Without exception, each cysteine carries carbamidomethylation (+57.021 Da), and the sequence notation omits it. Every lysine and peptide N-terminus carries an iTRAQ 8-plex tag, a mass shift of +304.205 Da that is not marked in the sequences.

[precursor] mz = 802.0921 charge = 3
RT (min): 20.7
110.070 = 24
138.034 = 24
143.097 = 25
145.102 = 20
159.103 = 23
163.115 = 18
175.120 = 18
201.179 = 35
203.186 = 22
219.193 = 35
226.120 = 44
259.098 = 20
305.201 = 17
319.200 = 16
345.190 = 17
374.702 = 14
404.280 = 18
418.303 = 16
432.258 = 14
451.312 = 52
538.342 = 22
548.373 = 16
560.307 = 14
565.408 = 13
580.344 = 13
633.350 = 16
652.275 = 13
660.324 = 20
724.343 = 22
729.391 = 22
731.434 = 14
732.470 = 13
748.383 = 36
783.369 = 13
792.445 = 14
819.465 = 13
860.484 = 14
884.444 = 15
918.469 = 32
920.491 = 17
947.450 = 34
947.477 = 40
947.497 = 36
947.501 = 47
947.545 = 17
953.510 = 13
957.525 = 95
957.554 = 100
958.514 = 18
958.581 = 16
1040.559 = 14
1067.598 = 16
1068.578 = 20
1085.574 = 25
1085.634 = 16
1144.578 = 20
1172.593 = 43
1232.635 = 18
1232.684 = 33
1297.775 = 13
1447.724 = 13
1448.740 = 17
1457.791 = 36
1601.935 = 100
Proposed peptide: RGDDAQPQFQPESLVAVSR 99%
Chemical formula: C96[13C]7H166N31[15N]O34 | Calculated monoisotopic mass: 2403.2449 Da | Backbone bonds with an ion: 10 of 18 | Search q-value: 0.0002 | Observed mass: 2403.254 Da | Order not shown by the fragments: R1-D3, A5-Q6, P7-Q8, S13-V15, A16-S18
Peak annotations:
110.070 = 24 [none]
138.034 = 24 [none]
143.097 = 25 [none]
145.102 = 20 [none]
159.103 = 23 [none]
163.115 = 18 [none]
175.120 = 18 [y1]
201.179 = 35 [none]
203.186 = 22 [none]
219.193 = 35 [none]
226.120 = 44 [none]
259.098 = 20 [none]
305.201 = 17 [none]
319.200 = 16 [none]
345.190 = 17 [none]
374.702 = 14 [b4^2]
404.280 = 18 [none]
418.303 = 16 [none]
432.258 = 14 [y4]
451.312 = 52 [none]
538.342 = 22 [none]
548.373 = 16 [none]
560.307 = 14 [none]
565.408 = 13 [none]
580.344 = 13 [none]
633.350 = 16 [b3]
652.275 = 13 [none]
660.324 = 20 [b9^2]
724.343 = 22 [none]
729.391 = 22 [y13^2]
731.434 = 14 [y7]
732.470 = 13 [none]
748.383 = 36 [b4]
783.369 = 13 [none]
792.445 = 14 [none]
819.465 = 13 [none]
860.484 = 14 [y8]
884.444 = 15 [none]
918.469 = 32 [none]
920.491 = 17 [none]
947.450 = 34 [none]
947.477 = 40 [b6]
947.497 = 36 [none]
947.501 = 47 [none]
947.545 = 17 [none]
953.510 = 13 [none]
957.525 = 95 [y9]
957.554 = 100 [none]
958.514 = 18 [none]
958.581 = 16 [none]
1040.559 = 14 [none]
1067.598 = 16 [y10-H2O]
1068.578 = 20 [y10-NH3]
1085.574 = 25 [y10]
1085.634 = 16 [none]
1144.578 = 20 [none]
1172.593 = 43 [b8]
1232.635 = 18 [none]
1232.684 = 33 [y11]
1297.775 = 13 [none]
1447.724 = 13 [b10]
1448.740 = 17 [none]
1457.791 = 36 [y13]
1601.935 = 100 [none]

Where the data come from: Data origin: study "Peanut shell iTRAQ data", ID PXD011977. This one is from Arachis hypogaea. Sample details: run type: fraction series; material: shell; extract: high-pH reversed-phase peptide fraction; itraq channels: mixed treatment conditions. The protease used was trypsin. Source instrument: TripleTOF 5600.